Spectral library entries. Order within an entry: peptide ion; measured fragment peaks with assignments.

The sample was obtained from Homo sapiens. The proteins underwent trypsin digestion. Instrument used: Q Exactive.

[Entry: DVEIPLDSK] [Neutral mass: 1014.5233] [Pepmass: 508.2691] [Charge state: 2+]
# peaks
'120.081': 1
'136.076': 1
'147.113': 2 [y1]
'171.076': 4
'179.049': 5
'183.149': 1 [internal IP-CO]
'185.165': 1
'187.108': 23 [a2]
'210.025': 4
'211.144': 1 [internal IP]
'212.041': 3
'215.103': 10 [b2]
'215.136': 2
'226.155': 1
'234.145': 5 [y2]
'244.166': 4
'276.134': 2
'278.114': 2
'280.158': 2 [y5 2+]
'285.120': 12
'290.080': 4
'301.187': 2
'326.171': 11 [internal PLD]
'335.135': 3
'344.145': 11 [b3]
'349.172': 8 [y3]
'353.182': 2
'370.210': 4
'389.182': 3
'414.235': 44
'431.214': 2
'462.257': 4 [y4]
'465.291': 4
'499.751': 7 [prec-NH3 2+]
'541.299': 11 [y5-H2O]
'559.308': 100 [y5]
'618.325': 50
'672.393': 20 [y6]
'731.407': 19
'783.427': 12 [y7-H2O]
'801.434': 32 [y7]
'845.459': 18
'902.474': 42
Assignment confidence: very high

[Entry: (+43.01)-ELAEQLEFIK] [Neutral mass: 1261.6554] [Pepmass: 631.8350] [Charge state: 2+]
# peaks
'120.081': 2 [immonium F]
'129.102': 1 [y1-H2O]
'130.087': 2 [y1-NH3]
'145.061': 4 [a1]
'147.113': 3 [y1]
'157.134': 1 [internal LA-CO]
'173.056': 17 [b1]
'185.129': 2 [internal LA]
'201.087': 2 [internal AE]
'212.103': 2
'215.138': 3 [internal LE-CO]
'243.134': 3 [internal LE]
'258.109': 3 [internal EQ]
'260.197': 3 [y2]
'277.119': 2 [internal EF]
'286.140': 20 [b2]
'314.173': 2 [internal LAE]
'329.146': 4 [internal AEQ]
'357.177': 8 [b3]
'371.194': 2 [internal EQL]
'390.204': 2 [internal LEF]
'407.265': 16 [y3]
'442.230': 3 [internal LAEQ]
'486.218': 4 [b4]
'536.311': 18 [y4]
'649.392': 22 [y5]
'777.455': 24 [y6]
'906.493': 62 [y7]
'977.532': 100 [y8]
'1090.620': 33 [y9]
Assignment confidence: high